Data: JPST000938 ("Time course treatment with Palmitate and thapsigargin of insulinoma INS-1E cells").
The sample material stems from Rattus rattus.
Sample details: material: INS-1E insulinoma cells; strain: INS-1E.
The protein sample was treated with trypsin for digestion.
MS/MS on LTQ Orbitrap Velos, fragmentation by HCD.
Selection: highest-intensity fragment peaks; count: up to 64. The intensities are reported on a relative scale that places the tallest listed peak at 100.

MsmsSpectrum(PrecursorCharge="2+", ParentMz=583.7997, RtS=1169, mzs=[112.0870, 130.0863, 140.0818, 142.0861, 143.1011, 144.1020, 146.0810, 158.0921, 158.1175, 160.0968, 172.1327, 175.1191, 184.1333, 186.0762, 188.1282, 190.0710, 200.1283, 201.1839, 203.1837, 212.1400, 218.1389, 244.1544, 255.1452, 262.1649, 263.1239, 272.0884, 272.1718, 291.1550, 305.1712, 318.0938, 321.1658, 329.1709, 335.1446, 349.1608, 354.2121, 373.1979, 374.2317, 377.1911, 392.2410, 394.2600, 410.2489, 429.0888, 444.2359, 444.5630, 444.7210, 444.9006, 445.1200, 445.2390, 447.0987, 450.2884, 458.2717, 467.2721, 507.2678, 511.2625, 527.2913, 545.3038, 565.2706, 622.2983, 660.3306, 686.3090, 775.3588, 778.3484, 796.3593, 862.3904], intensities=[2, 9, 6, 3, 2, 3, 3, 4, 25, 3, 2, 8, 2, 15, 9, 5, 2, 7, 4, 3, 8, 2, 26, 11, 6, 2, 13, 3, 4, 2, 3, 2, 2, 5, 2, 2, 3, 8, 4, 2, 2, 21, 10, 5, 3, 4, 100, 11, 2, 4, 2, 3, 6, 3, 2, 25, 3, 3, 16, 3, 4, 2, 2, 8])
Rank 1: (itraq8)-SN(deam)DSSVPR - 0.99
Formula: C40[13C]7H79N14[15N]O19 | Share of listed intensity explained: 26% | Bond coverage: 7 of 7 | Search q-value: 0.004 | From protein: Sec1 family domain-containing protein 1 (Scfd1, Q62991) | Order not shown by the fragments: none
Peak identities: 112.0870 = immonium R-NH3 | 158.0921 = y1-NH3 | 175.1191 = y1 | 255.1452 = y2-NH3 | 272.1718 = y2 | 318.0938 = internal-N(deam)DS | 354.2121 = y3-NH3 | 392.2410 = b1 | 458.2717 = y4 | 507.2678 = b2 | 527.2913 = y5-H2O | 545.3038 = y5 | 622.2983 = b3 | 660.3306 = y6 | 775.3588 = y7 | 778.3484 = b5-H2O | 796.3593 = b5